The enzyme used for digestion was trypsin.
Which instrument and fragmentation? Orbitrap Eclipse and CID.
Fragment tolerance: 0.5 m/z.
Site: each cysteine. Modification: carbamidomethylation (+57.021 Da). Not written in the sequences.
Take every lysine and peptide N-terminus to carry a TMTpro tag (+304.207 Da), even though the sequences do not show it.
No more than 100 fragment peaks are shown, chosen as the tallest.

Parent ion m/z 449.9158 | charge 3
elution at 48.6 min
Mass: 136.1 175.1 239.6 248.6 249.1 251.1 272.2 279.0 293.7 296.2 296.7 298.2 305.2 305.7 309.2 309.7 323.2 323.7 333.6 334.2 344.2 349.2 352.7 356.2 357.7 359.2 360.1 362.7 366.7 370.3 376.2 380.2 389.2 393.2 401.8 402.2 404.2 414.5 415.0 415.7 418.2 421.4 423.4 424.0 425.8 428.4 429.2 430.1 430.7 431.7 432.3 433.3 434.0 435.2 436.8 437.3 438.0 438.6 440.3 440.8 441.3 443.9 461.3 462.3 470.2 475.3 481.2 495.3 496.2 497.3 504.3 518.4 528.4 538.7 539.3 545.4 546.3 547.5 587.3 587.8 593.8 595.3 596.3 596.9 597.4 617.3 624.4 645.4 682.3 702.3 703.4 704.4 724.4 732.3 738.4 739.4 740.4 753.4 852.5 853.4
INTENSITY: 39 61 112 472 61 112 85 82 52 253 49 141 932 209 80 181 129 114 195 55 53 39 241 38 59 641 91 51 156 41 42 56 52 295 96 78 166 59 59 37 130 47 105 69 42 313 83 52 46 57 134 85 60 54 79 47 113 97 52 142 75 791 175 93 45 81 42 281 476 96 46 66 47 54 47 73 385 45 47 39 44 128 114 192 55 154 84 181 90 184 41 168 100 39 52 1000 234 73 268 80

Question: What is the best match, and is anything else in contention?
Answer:
#1 GVYDIHSPR [99%]

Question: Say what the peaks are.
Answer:
b4	739.4
y5++	305.2
precursor-H2O+++	443.9
y3	359.2
y4	496.2
y4++	248.6
b6++	495.3
b5	852.5
b4 13C	740.4
b2	461.3
y6	724.4
y4 13C	497.3
y3 13C	360.1
y2	272.2
b3	624.4
b5 13C	853.4
y1	175.1
y6++	362.7
b8++	587.3
immonium Y	136.1

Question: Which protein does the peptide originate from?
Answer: 5-methyltetrahydropteroyltriglutamate--homocysteine methyltransferase (metE, A0ABY3WUU0), residues 704 to 712.

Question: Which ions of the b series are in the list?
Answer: b2, b3, b4, b5, b6 and b8.

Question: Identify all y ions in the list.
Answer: y1, y2, y3, y4, y5 and y6.